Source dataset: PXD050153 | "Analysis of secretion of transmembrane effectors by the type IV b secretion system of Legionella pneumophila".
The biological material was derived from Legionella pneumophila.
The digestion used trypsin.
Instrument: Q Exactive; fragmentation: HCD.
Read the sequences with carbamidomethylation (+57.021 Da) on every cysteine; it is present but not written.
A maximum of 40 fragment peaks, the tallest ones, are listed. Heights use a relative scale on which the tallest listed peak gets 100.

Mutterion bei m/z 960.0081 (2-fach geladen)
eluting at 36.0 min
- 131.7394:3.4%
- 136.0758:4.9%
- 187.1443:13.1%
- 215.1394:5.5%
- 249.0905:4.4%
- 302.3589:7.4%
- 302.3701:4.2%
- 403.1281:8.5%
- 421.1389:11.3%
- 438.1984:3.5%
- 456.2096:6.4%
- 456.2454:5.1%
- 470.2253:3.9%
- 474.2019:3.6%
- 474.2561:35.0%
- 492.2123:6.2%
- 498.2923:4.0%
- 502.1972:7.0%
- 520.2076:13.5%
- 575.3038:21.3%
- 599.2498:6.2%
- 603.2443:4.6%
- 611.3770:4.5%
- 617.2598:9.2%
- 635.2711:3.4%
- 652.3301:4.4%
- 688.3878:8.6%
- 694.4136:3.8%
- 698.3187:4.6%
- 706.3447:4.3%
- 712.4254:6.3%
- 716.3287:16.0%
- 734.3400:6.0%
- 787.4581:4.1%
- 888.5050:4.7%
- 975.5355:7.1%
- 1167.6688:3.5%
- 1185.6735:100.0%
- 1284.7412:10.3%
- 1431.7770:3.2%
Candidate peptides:
  TLN(+0.98)GTM(+15.99)VPLSTVITPTEK	95%
Modified residues: deamidation on N3 and oxidation on M6 | Molecular formula: C83H143N19O30S | Calculated mass: 1917.9969 Da | Explained intensity: 75% | Bond coverage: 10 of 17 | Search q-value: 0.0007 | Measured neutral mass: 1918.002 Da | Stretches of unproven order: T1-L2, N3-T5, P8-L9, P15-K18
Peak annotations: 1185.6735 is y11, 474.2561 is y4, 575.3038 is y5, 716.3287 is b7-H2O, 187.1443 is a2, 421.1389 is internal N(+0.98)GTM(+15.99), 1284.7412 is y12, 617.2598 is b6-H2O, 688.3878 is y6, 975.5355 is y9, 734.3400 is b7, 215.1394 is b2, 456.2454 is y4-H2O, 888.5050 is y8, 611.3770 is internal PLSTVI, 249.0905 is internal TM(+15.99), 706.3447 is a7, 787.4581 is y7, 498.2923 is internal PLSTV, 470.2253 is b5-H2O, 1167.6688 is y11-H2O, 635.2711 is b6, 1431.7770 is y13